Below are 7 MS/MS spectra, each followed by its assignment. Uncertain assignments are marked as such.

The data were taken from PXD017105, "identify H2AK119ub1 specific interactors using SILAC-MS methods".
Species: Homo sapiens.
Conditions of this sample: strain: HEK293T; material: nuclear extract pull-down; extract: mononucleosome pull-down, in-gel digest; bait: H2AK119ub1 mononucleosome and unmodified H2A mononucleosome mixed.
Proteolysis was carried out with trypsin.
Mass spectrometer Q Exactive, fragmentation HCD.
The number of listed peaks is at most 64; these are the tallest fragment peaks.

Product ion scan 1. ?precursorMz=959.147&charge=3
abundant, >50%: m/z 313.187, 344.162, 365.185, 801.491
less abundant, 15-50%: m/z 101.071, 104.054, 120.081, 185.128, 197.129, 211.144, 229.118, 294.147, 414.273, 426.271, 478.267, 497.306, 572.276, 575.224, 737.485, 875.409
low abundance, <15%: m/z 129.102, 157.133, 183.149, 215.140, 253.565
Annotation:
y2: 294.15
y3: 365.19
y4: 478.27
y7: 801.49
b2: 185.13
b3: 313.19
b4: 426.27
b5: 497.31
b8: 875.41
y1-H2O: 129.10
y4-CH4SO: 414.27
a2: 157.13
internal-PL-CO: 183.15
internal-PV: 197.13
internal-PL: 211.14
internal-VE: 229.12
imm. Q: 101.07
imm. M: 104.05
Best candidate: ALQIAM(ox)C(cam)APVMVELEGETDPLLIAM(ox)K (moderate); else ALQIAMC(cam)APVM(ox)VELEGETDPLLIAM(ox)K (very weak)
Protein match: DNA-directed RNA polymerases I, II, and III subunit RPABC2 (POLR2F, P61218) | Location: 70-95

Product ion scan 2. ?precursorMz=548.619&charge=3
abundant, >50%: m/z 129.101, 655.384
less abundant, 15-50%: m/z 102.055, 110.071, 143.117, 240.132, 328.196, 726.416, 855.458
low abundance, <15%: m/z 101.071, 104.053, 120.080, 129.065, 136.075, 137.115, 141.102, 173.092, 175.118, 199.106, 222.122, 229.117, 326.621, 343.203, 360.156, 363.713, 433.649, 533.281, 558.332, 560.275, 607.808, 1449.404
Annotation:
y1: 175.12
y3: 343.20
y5: 558.33
y6: 655.38
y6++: 328.20
y7: 726.42
y7++: 363.71
y8: 855.46
y11++: 607.81
y10-H2O++: 533.28
b2-H2O: 240.13
a1: 102.06
internal-TA: 173.09
internal-EV: 229.12
internal-MEV: 360.16
imm. M: 104.05
Best candidate: EKTAMEVEAPSKPAR (very strong)
Bonds covered: 7 of 14 | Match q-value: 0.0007 | Protein match: Uncharacterized protein C11orf98 (C11orf98, E9PRG8) | Location: 82-96

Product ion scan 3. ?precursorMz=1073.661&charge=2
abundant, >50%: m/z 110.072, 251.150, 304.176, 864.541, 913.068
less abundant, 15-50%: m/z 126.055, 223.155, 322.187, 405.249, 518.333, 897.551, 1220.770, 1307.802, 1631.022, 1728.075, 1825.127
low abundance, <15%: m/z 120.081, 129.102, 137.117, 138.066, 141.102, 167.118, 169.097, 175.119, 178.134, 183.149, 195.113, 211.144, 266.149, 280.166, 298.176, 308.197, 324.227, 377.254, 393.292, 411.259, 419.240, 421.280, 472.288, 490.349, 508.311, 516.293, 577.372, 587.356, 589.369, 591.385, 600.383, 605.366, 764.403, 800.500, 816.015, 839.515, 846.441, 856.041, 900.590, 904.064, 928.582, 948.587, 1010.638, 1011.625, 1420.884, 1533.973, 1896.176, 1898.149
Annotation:
y1: 175.12
y4: 472.29
y5: 600.38
y7: 800.50
y8: 897.55
y9: 1010.64
y11: 1220.77
y12: 1307.80
y13: 1420.88
y14: 1533.97
y15: 1631.02
y15++: 816.02
y16: 1728.08
y16++: 864.54
y17: 1825.13
y17++: 913.07
y18: 1896.18
y18++: 948.59
b2: 251.15
b3: 322.19
b4: 419.24
b5: 516.29
b8: 839.52
y17-H2O++: 904.06
b3-H2O: 304.18
a2: 223.16
internal-AP-CO: 141.10
internal-PP-CO: 167.12
internal-AP: 169.10
internal-PL-CO: 183.15
internal-PP: 195.11
internal-PL: 211.14
internal-APP: 266.15
internal-LSP-H2O: 280.17
internal-LSP: 298.18
internal-PPL: 308.20
internal-PLL: 324.23
internal-PPPL: 405.25
internal-PLLS: 411.26
internal-PPLL: 421.28
internal-PPLLS: 508.31
internal-PPPLL: 518.33
internal-PPPLLS: 605.37
imm. H: 110.07
Best candidate: HLAPPPLLSPLLPSIKPTVR (very strong)
Bonds covered: 14 of 19 | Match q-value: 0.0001 | Protein match: Mediator of DNA damage checkpoint protein 1 (MDC1, Q14676) | Location: 1060-1079

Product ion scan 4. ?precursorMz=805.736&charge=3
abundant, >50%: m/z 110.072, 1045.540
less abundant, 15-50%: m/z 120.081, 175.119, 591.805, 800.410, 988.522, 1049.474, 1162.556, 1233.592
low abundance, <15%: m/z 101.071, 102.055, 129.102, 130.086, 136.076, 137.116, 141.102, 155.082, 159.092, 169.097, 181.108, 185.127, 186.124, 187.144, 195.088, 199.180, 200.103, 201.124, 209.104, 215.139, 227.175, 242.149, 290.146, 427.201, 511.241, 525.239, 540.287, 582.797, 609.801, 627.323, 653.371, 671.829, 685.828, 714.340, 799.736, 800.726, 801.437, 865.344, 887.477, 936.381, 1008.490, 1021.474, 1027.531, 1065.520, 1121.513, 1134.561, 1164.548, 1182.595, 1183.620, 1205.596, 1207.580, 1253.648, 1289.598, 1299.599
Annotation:
y1: 175.12
y2: 290.15
y3: 427.20
y4: 540.29
y5: 653.37
y7: 887.48
y8: 988.52
y9: 1045.54
y10: 1182.60
y10++: 591.81
y11: 1253.65
y11++: 627.32
y20++: 1134.56
b7: 865.34
b8: 936.38
b9: 1049.47
b9++: 525.24
b10: 1162.56
b11: 1233.59
b12++: 685.83
b13++: 714.34
y9-H2O: 1027.53
y10-H2O++: 582.80
a9: 1021.47
a11: 1205.60
prec-H2O+++: 799.74
internal-AH-CO: 181.11
internal-AL: 185.13
internal-HG: 195.09
internal-LL-CO: 199.18
internal-AH: 209.10
internal-LL: 227.18
imm. E: 102.06
imm. H: 110.07
imm. F: 120.08
Best candidate: FGEMERDALLAHGTSFLLHDR (very strong)
Bonds covered: 14 of 20 | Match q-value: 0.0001 | Protein match: DNA-directed RNA polymerase I subunit RPA2 (POLR1B, Q9H9Y6) | Location: 1037-1057

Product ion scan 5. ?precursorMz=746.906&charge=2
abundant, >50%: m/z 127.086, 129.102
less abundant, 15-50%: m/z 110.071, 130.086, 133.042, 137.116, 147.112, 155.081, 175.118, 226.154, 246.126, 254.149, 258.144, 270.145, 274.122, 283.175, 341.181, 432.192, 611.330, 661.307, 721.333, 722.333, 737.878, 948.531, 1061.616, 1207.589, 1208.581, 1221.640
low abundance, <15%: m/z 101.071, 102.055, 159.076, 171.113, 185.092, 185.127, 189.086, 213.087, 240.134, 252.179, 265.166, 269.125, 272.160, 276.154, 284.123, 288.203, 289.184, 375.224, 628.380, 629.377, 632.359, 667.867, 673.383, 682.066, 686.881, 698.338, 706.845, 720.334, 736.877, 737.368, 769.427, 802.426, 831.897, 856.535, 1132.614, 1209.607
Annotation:
y1: 147.11
y2: 276.15
y3: 375.22
y5: 632.36
y8: 948.53
y9: 1061.62
y10: 1221.64
y10++: 611.33
y11++: 667.87
b2: 159.08
b3: 272.16
b4: 432.19
y1-H2O: 129.10
y1-NH3: 130.09
y2-H2O: 258.14
b3-H2O: 254.15
imm. E: 102.06
imm. C(cam): 133.04
Best candidate: ASLC(cam)ISTKKEVEK (very strong)
Bonds covered: 8 of 12 | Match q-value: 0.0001 | Protein match: Poly [ADP-ribose] polymerase 1 (PARP1, P09874) | Location: 426-438

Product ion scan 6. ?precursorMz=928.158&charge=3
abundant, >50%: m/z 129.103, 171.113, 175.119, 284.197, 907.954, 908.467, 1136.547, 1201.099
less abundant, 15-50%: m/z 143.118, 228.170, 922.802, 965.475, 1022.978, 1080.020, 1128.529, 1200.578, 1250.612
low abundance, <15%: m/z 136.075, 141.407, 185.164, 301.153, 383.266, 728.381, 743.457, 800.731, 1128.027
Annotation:
y1: 175.12
y17++: 907.95
y18++: 965.48
y19++: 1022.98
y21++: 1136.55
y22++: 1200.58
b2: 171.11
b3: 284.20
b4: 383.27
y21-NH3++: 1128.03
a2: 143.12
internal-VK: 228.17
imm. Y: 136.08
y21-NH3++ iso1: 1128.53
Best candidate: AVIVKNIDDGTSDRPYSHALVAGIDR (strong)
Bonds covered: 8 of 25 | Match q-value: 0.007 | Protein match: Large ribosomal subunit protein eL27 (RPL27, P61353) | Location: 23-48

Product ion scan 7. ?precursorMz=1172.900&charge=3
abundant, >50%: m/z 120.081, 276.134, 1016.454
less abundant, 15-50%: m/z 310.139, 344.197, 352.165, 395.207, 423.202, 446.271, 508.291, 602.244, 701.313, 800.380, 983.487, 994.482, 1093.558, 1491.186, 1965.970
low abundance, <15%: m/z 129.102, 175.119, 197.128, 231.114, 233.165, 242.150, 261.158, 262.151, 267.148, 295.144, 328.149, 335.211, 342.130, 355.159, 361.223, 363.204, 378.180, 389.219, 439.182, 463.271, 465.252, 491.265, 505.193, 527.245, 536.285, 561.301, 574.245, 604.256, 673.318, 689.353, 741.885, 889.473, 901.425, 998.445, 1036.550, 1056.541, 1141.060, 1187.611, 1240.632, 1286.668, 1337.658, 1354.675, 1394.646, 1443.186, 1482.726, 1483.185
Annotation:
y1: 175.12
y2: 262.15
y4: 446.27
y5: 561.30
y6: 689.35
y8: 889.47
y9: 1036.55
y10: 1093.56
y11: 1240.63
y12: 1354.68
y13++: 741.89
y17: 1965.97
y17++: 983.49
y20++: 1141.06
b3: 276.13
b4: 423.20
b5: 536.29
y12-NH3: 1337.66
a4: 395.21
a5: 508.29
internal-FL-CO: 233.17
internal-LQ: 242.15
internal-FL: 261.16
internal-FF-CO: 267.15
internal-FF: 295.14
internal-PPD: 310.14
internal-PDE: 342.13
internal-GFF: 352.17
internal-PEQ: 355.16
internal-PPDE: 439.18
internal-GFFL: 465.25
internal-PDEY: 505.19
internal-PPDEY: 602.24
internal-PDEYV: 604.26
internal-PPDEYV: 701.31
imm. F: 120.08
Best candidate: AGFFLPPDEYVVTDPEQEKNFGFSLQDALSR (very strong)
Bonds covered: 16 of 30 | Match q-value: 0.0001 | Protein match: Mediator of DNA damage checkpoint protein 1 (MDC1, Q14676) | Location: 1959-1989